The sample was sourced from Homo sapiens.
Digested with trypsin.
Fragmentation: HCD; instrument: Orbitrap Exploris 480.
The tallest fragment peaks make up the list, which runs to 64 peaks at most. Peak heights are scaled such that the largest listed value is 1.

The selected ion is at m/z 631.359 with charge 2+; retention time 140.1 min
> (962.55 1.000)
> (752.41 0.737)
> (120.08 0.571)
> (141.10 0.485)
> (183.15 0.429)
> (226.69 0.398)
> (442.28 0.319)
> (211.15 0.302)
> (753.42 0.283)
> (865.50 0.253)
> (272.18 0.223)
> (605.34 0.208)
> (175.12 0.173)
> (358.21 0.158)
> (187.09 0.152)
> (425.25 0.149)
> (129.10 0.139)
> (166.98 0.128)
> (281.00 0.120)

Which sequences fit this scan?
#1 LWPLFYPGIR [high]

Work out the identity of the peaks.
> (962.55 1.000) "y8"
> (752.41 0.737) "y6"
> (120.08 0.571) "immonium F"
> (141.10 0.485) "unknown"
> (183.15 0.429) "int. PL-CO"
> (226.69 0.398) "unknown"
> (442.28 0.319) "y4"
> (211.15 0.302) "int. PL"
> (753.42 0.283) "unknown"
> (865.50 0.253) "y7"
> (272.18 0.223) "a2"
> (605.34 0.208) "y5"
> (175.12 0.173) "y1"
> (358.21 0.158) "int. PLF"
> (187.09 0.152) "unknown"
> (425.25 0.149) "y4-NH3"
> (129.10 0.139) "unknown"
> (166.98 0.128) "unknown"
> (281.00 0.120) "unknown"

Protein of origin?
E3 ubiquitin-protein ligase TRIM39 (TRIM39, Q9HCM9), residues 491 to 500.

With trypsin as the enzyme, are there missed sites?
It has none.

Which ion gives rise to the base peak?
The peak at m/z 962.55 is y8: the last 8 residues (PLFYPGIR), charge 1+.